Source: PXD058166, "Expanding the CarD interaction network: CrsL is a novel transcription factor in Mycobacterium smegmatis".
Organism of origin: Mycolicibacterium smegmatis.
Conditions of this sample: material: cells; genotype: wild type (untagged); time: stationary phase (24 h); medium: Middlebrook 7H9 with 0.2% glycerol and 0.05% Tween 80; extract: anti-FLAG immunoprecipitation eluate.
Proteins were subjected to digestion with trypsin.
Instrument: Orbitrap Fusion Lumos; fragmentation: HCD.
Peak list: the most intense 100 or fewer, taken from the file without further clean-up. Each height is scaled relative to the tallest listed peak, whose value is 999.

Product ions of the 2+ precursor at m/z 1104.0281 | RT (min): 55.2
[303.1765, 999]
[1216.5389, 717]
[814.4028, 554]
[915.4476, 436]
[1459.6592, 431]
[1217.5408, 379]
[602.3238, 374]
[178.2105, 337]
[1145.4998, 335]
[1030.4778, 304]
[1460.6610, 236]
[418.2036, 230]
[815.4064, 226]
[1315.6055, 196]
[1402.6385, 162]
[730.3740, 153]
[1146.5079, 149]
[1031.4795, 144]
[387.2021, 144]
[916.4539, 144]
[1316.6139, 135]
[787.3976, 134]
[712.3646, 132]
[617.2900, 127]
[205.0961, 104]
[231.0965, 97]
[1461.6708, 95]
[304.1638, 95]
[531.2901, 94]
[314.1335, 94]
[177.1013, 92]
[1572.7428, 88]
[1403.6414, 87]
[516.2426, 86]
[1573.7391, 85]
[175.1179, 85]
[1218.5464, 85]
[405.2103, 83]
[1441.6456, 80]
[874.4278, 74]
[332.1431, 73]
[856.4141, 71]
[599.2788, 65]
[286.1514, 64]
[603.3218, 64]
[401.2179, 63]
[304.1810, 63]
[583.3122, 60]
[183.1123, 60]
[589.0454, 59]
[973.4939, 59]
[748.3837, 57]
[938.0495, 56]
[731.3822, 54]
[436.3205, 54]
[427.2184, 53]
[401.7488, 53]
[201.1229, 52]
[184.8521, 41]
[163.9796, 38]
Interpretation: GFVTETLGSVADDTPDALDQR
Reliability: 99%
Alternatives: n/a
Mods: none; Molecular formula: C93H147N25O37; Theoretical neutral mass: 2206.0390 Da; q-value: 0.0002; Observed mass: 2206.042 Da; Order not fixed by the main ion series: G1-F2, E5-T6, P15-D16
Identified fragments:
ion	m/z
y1	175.1179
a2	177.1013
int. VT-H2O	183.1123
int. VT	201.1229
b2	205.0961
int. TE	231.0965
b3-H2O	286.1514
y2	303.1765
b3	304.1638
y2 M+1	304.1810
int. DTP	314.1335
int. TET	332.1431
b4-H2O	387.2021
b4	405.2103
y3	418.2036
b5-H2O	516.2426
y4	531.2901
y5	602.3238
y5 M+1	603.3218
b6-H2O	617.2900
b7-H2O	730.3740
b7-H2O M+1	731.3822
b7	748.3837
b8-H2O	787.3976
y7	814.4028
y7 M+1	815.4064
b9-H2O	874.4278
y8	915.4476
y8 M+1	916.4539
b10-H2O	973.4939
y9	1030.4778
y9 M+1	1031.4795
y10	1145.4998
y10 M+1	1146.5079
y11	1216.5389
y11 M+1	1217.5408
y11 M+2	1218.5464
y12	1315.6055
y12 M+1	1316.6139
y13	1402.6385
y13 M+1	1403.6414
y14-H2O	1441.6456
y14	1459.6592
y14 M+1	1460.6610
y14 M+2	1461.6708
y15	1572.7428
y15 M+1	1573.7391